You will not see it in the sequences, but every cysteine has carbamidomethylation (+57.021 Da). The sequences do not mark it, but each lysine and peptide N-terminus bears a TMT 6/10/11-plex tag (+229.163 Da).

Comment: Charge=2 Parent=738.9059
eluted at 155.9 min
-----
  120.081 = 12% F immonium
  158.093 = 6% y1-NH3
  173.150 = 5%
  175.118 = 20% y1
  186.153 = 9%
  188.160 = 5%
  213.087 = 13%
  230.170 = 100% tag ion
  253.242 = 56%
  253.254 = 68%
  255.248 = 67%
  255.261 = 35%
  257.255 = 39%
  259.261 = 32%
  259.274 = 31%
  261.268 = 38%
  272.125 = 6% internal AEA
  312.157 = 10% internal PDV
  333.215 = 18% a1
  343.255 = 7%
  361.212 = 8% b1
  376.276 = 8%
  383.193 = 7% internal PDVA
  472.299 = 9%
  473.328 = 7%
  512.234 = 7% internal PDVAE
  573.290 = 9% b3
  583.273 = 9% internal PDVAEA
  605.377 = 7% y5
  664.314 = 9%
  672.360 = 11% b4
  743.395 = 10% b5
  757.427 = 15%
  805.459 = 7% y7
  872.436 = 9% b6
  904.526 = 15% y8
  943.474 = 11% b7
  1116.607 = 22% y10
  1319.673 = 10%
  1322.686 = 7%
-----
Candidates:
1) MPDVAEAVFLR [99%]
Chemical formula: C64[13C]4H110N15[15N]O18S
Calculated mass: 1475.8009 Da
Mass error: -2.5 ppm
Intensity explained: 39%
Bond coverage: 7 of 10
From protein: Ion transport domain-containing protein (MGAL_10B009015, A0A8B6GIP7)
Taxon: Mytilus galloprovincialis
Observed mass: 1475.797 Da

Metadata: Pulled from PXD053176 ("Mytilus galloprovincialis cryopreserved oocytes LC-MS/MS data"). Sample organism: Mytilus galloprovincialis. The sample: material: oocytes; multiplexed conditions: seawater control, DMSO 1.5 M, ethylene glycol 1.5 M, each cryoprotectant with flash freezing or monitored slow freezing; fraction: 5. The sample was digested using trypsin. Data acquired on LTQ Orbitrap Elite.